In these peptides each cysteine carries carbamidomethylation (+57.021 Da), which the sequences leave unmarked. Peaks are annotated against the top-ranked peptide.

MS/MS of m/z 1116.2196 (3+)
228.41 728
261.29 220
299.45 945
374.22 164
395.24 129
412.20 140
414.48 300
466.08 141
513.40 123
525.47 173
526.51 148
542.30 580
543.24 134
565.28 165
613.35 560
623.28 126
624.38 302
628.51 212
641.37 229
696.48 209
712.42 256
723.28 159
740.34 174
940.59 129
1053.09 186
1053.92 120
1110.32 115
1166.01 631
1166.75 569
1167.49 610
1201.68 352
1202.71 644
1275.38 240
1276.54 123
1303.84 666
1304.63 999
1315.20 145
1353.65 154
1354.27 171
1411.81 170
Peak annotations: 542.30 is y5 | 613.35 is y6 +A | 712.42 is y7 +V | 940.59 is y9 +PM | 1053.09 is y21++ | 1166.01 is y23++ +PE | 1201.68 is y24++ +A | 1275.38 is y25++ +F | 1303.84 is y26++ +G | 1353.65 is y27++ +V | 412.20 is b4 | 641.37 is b6 +ND | 740.34 is b7 +V | 395.24 is b4-NH3 | 623.28 is b6-H2O | 624.38 is b6-NH3 | 723.28 is b7-NH3 | 1110.32 is p-H2O+++ | 543.24 is y5 isotope
What it could be:
#1 VQALNDVGFAPEPAAVMGHSGEDLPMVAPGNVR isolated at M+1 (confidence 90%)
Modifications: none | Chemical formula: C145H229N41O46S2 | Calculated mass: 3344.6282 Da | Cleavages seen: 11 of 32 | Source protein: Neuronal cell adhesion molecule (Nrcam, Q810U4) | Residues: 815-847 | Observed mass: 3345.637 Da (M+1 peak) | Order not shown by the fragments: V1-L4, N5-D6, P11-E12, P13-L24, P25-M26, P29-R33

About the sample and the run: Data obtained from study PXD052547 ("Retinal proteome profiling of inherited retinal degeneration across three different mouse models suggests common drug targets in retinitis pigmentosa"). The sample was taken from Mus musculus. Sample details: material: retina; genotype: RhoP23H/WT heterozygous; health: retinitis pigmentosa model (autosomal dominant). The protein sample was treated with trypsin for digestion. Spectra were recorded on Orbitrap Fusion Lumos using HCD fragmentation. Fragment masses are of low resolution, good to about 0.5 m/z.